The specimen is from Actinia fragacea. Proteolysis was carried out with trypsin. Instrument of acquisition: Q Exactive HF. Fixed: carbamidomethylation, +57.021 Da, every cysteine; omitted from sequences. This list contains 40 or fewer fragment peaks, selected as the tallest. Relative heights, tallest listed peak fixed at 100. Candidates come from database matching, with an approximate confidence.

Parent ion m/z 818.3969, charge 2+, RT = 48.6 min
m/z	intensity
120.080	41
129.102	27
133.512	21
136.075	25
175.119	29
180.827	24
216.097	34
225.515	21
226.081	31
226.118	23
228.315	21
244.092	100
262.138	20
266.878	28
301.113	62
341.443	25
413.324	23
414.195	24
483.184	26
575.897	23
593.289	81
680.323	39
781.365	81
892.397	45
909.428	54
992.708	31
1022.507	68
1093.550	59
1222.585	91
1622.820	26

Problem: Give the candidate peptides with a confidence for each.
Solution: NEGLEAIQTSPFSDK
P(correct): 0.99

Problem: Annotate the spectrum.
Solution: {"b2": 244.092, "y11": 1222.585, "y7": 781.365, "y5": 593.289, "y9": 1022.507, "b3": 301.113, "y10": 1093.550, "y8": 909.428, "y8-NH3": 892.397, "imm F": 120.080, "y6": 680.323, "a2": 216.097, "b2-H2O": 226.081, "y1-H2O": 129.102, "b4": 414.195, "y2": 262.138}

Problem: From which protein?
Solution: Serine/threonine-protein phosphatase CPPED1-like (LOC116295662, A0A6P8HVP6, Actinia tenebrosa), residues 262 to 276.

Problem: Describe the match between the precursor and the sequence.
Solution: A theoretical m/z of 818.3967 puts the error at +0.3 ppm.

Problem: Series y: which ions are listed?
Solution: y2, y5, y6, y7, y8, y9, y10 and y11.

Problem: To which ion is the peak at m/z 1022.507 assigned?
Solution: Assignment for m/z 1022.507: y9, i.e. the last 9 residues (IQTSPFSDK), charge 1+.